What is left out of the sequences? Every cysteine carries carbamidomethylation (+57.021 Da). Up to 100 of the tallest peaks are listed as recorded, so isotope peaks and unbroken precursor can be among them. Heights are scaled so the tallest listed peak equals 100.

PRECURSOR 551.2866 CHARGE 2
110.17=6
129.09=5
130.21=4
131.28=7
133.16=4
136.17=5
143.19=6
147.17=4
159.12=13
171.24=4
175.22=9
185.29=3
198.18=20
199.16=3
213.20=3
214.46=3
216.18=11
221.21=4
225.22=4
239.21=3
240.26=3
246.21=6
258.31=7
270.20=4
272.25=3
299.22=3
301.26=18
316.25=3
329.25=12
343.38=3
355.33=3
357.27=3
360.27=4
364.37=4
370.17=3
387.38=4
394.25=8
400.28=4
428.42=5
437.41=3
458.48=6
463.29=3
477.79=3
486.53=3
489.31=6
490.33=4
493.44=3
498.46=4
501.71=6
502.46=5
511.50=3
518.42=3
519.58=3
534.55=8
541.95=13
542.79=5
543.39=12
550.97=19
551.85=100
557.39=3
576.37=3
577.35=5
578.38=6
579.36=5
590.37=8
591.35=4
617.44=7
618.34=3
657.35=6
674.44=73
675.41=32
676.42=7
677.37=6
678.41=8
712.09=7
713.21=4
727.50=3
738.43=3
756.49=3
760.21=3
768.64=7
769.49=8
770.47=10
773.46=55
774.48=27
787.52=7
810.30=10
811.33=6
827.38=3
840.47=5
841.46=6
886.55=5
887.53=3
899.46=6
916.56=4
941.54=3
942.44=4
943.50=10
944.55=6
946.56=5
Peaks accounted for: 175.22 [y1]; 246.21 [y2]; 360.27 [y3]; 489.31 [y4]; 617.44 [y5]; 674.44 [y6]; 773.46 [y7]; 886.55 [y8]; 943.50 [y9]; 159.12 [b2]; 216.18 [b3]; 329.25 [b4]; 428.42 [b5]; 657.35 [y6-NH3]; 198.18 [b3-H2O]; 131.28 [a2]; 301.26 [a4]; 400.28 [a5]; 618.34 [y5 13C]; 675.41 [y6 13C]; 774.48 [y7 13C]; 887.53 [y8 13C]; 944.55 [y9 13C]
Peptide call: ASGLVGQENAR
Conf.: almost certain
Alternative assignments: none
PTMs: none
Formula: C44H76N16O17
Monoisotopic mass: 1100.5574 Da
Precursor error: +1.1 ppm
Cleavages seen: 9 of 10
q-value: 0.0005
Protein's organism: Homo sapiens
Peptide ends: one end was not made by the enzyme
Residues the ladder does not order: A1-S2

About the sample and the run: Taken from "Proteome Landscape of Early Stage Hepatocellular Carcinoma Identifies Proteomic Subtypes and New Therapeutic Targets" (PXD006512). Species: Homo sapiens. The protein sample was treated with trypsin for digestion. Instrument: Orbitrap Fusion (fragmentation by HCD). Fragment masses are of low resolution, good to about 0.5 m/z.